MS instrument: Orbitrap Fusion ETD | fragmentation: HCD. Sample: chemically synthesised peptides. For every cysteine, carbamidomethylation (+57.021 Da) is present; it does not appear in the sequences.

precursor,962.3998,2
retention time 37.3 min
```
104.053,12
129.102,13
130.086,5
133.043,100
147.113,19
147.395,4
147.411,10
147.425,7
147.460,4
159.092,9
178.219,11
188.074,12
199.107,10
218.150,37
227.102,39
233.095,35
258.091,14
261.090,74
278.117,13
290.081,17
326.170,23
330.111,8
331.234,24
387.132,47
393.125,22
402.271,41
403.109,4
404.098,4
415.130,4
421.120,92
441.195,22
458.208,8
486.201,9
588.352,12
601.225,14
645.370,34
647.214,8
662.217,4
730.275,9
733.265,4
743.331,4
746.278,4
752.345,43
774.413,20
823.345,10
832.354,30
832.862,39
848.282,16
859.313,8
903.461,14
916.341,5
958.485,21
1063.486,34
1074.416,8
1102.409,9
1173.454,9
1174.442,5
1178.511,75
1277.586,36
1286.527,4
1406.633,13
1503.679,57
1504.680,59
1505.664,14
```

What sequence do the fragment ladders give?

Precursor: m/z 962.3998; charge: 2+; neutral mass: 1922.785 Da.

From a start of water plus a proton (19.018), the y ions read from the C-terminal end:
y1 147.113: +128.095 = K
y2 218.150: +71.037 = A
y3 331.234: +113.084 = L/I
y4 402.271: +71.037 = A
y5 588.352: +186.081 = W
y6 645.370: +57.018 = G
y7 774.413: +129.043 = E
y8 903.461: +129.048 = E
y9 1063.486: +160.025 = C(+57.02)
y10 1178.511: +115.025 = D
y11 1277.586: +99.075 = V
y12 1406.633: +129.047 = E
y13 1503.679: +97.046 = P
The last y ion falls 420.11 short of MH+, which corresponds to a gap (residues unknown)

b ladder, starting at 1.007 for a proton, read from the N-terminus:
b2 261.090: +260.083 = maybe E + M; order not shown
b3 421.120: +160.030 = C(+57.02)
b5 647.214: +226.094 = maybe E + P; order not shown
b6 746.278: +99.064 = V

The steps fix {260.083}CPEVDCEEGWALAK, where a mass stands for residues that they leave open. L stands for leucine or isoleucine, which have the same mass.

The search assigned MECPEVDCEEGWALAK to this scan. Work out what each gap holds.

260.083 = ME (calculated 260.083)
Peptide mass: 1922.785 Da (calculated).

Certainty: 99%
Identified fragments: y1+ at 147.113, y2+ at 218.150, y3+ at 331.234, y4+ at 402.271, y5+ at 588.352, y6+ at 645.370, y7+ at 774.413, y8+ at 903.461, y9+ at 1063.486, y10+ at 1178.511, y11+ at 1277.586, y12+ at 1406.633, y13+ at 1503.679, y13++ at 752.345, y14++ at 832.354, b2+ at 261.090, b3+ at 421.120, b5+ at 647.214, b6+ at 746.278, y1-H2O+ at 129.102, y1-NH3+ at 130.086, y13-H2O++ at 743.331, y14-H2O++ at 823.345, b3-H2O+ at 403.109, a2+ at 233.095, a3+ at 393.125, internal PE-CO at 199.107, internal PE at 227.102, internal CP at 258.091, internal EC at 290.081, internal PEV at 326.170, internal ECP at 387.132, internal PEVD at 441.195, internal CPEV at 486.201, internal PEVDC at 601.225, internal PEVDCE at 730.275, imm. M at 104.053, imm. C(cam) at 133.043, imm. W at 159.092, y14++ M+1 at 832.862, y13+ M+1 at 1504.680, y13+ M+2 at 1505.664